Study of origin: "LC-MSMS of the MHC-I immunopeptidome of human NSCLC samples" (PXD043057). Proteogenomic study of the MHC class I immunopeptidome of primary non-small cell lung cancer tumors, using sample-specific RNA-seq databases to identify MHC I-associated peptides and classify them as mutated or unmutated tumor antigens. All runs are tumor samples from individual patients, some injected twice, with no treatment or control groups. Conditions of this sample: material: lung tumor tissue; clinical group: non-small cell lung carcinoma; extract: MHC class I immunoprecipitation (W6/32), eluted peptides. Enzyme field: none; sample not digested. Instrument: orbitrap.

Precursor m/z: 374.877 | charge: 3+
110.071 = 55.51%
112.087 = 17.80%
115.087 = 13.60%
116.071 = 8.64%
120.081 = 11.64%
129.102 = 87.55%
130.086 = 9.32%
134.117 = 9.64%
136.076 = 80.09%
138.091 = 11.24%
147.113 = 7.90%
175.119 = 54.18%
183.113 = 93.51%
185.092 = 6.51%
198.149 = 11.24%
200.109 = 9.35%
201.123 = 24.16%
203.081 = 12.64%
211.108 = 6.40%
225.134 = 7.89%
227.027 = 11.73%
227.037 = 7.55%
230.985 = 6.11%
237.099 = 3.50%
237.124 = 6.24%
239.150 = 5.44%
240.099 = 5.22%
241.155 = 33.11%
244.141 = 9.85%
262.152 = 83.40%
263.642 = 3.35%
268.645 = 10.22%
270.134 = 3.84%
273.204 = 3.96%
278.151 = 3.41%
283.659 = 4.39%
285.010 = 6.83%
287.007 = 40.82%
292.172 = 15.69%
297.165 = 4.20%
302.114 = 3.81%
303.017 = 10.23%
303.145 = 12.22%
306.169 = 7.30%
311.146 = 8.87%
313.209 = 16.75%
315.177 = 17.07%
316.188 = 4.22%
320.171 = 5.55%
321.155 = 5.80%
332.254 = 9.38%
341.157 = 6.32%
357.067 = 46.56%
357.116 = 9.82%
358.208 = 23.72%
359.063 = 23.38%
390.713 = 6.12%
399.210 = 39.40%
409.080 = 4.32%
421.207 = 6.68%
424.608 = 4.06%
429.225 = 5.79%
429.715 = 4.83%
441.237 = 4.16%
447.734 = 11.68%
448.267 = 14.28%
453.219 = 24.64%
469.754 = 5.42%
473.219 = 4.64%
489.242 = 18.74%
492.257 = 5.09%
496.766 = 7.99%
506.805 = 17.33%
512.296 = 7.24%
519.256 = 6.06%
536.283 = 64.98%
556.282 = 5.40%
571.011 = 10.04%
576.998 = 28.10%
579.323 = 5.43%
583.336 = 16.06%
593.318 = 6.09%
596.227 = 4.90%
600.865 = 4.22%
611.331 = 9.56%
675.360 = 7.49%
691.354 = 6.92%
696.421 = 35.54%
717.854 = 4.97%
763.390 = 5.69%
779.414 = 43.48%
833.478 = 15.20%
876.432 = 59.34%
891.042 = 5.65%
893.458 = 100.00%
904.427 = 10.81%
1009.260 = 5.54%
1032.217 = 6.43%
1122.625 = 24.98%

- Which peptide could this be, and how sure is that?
  YRKYIHSR
How sure: firm

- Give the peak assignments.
  262.152: y_2+ | 136.076: imm Y | 110.071: imm H | 175.119: y_1+ | 399.210: y_3+ | 1122.625: p+ | 112.087: imm R-NH3 | 583.336: a_4+ | 448.267: b_3+ | 303.145: b_2-NH3+ | 244.141: y_2-H2O+ | 611.331: b_4+ | 200.109: y_3++ | 675.360: y_5+ | 306.169: b_4++ | 512.296: y_4+ | 593.318: b_4-H2O+ | 320.171: b_2+ | 297.165: b_4-H2O++

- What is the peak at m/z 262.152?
  The signal at m/z 262.152 is annotated y_2+: the last 2 residues (SR), charge 1+.